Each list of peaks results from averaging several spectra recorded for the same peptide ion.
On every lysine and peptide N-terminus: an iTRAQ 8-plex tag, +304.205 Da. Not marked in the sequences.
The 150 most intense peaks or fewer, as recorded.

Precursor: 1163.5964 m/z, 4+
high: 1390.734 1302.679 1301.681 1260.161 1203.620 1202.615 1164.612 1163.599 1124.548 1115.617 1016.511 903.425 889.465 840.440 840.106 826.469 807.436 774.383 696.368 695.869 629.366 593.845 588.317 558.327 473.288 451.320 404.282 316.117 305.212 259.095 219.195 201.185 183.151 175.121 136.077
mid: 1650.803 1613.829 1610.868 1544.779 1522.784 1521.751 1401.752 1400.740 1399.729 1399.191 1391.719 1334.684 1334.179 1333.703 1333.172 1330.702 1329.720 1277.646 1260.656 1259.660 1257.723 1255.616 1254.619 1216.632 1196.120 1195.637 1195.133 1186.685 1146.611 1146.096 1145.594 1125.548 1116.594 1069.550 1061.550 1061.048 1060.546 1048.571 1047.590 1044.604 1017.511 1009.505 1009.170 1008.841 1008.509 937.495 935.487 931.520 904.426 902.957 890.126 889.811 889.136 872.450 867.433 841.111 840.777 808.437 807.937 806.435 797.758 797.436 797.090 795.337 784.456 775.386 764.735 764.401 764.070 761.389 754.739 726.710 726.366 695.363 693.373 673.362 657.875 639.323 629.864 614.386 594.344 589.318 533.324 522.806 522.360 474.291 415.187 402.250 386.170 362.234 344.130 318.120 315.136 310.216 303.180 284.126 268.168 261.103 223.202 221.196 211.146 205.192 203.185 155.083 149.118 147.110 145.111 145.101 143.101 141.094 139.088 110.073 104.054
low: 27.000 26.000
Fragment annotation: y(1)+ 175.121 | y(2)+ 303.180 | y(3)+ 402.250 | y(4)+ 473.288 | y(5)+ 588.317 | y(7)+ 774.383 | y(8)+ 903.425 | y(9)+ 1016.511 | y(11)+ 1202.615 | y(12)+ 1301.681 | y(13)+ 1400.740 | y(15)+ 1610.868 | b(1)+ 362.234 | b(5)+ 872.450 | b(7)+ 1124.548 | b(9)++ 807.436 | b(13)++ 1060.546 | b(14)+++ 726.366 | b(15)++ 1145.594 | b(15)+++ 764.070 | b(16)++ 1195.133 | b(16)+++ 797.090 | b(17)++ 1259.660 | b(17)+++ 840.106 | b(18)+++ 889.136 | y(15)-NH3++ 797.436 | prec++++ 1163.599 | internal GPI 268.168 | internal PIV 310.216 | internal EGE 316.117 | internal EN[+0.9840]AV 415.187 | imm(M) 104.054 | imm(H) 110.073 | imm(Y) 136.077 | whole tag 305.212 | y(4)+ 13C 474.291 | y(5)+ 13C 589.318 | b(14)+++ 13C 726.710 | b(15)+++ 13C 764.401 | b(15)+++ 13C2 764.735 | y(7)+ 13C 775.386 | b(9)++ 13C 807.937 | b(9)++ 13C2 808.437 | b(17)+++ 13C 840.440 | b(17)+++ 13C2 840.777 | b(17)+++ 13C3 841.111 | b(18)+++ 13C 889.465 | b(18)+++ 13C2 889.811 | y(8)+ 13C 904.426 | y(9)+ 13C 1017.511 | b(13)++ 13C 1061.048 | b(13)++ 13C2 1061.550 | b(7)+ 13C 1125.548 | b(15)++ 13C 1146.096 | b(15)++ 13C2 1146.611 | b(16)++ 13C 1195.637 | b(16)++ 13C2 1196.120 | y(11)+ 13C 1203.620 | b(17)++ 13C 1260.161 | b(17)++ 13C2 1260.656 | y(12)+ 13C 1302.679 | y(13)+ 13C 1401.752
ID: GFYAEHDGKPFFDGLVEFMTSGPIVVSVLEGEN[+0.9840]AVQR
Certainty: 0.99
Theoretical neutral mass: 4650.3566 Da
Bond coverage: 22 of 36
Source protein: Nucleoside diphosphate kinase (ndk, P0A763)
Order not shown by the fragments: F2-E5, H6-D7, G8-K9, P10-D13, M19-G22, P23-I24, S27-V28, G31-E32

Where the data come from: Organism of origin: Escherichia coli. Precursor fragmentation: HCD.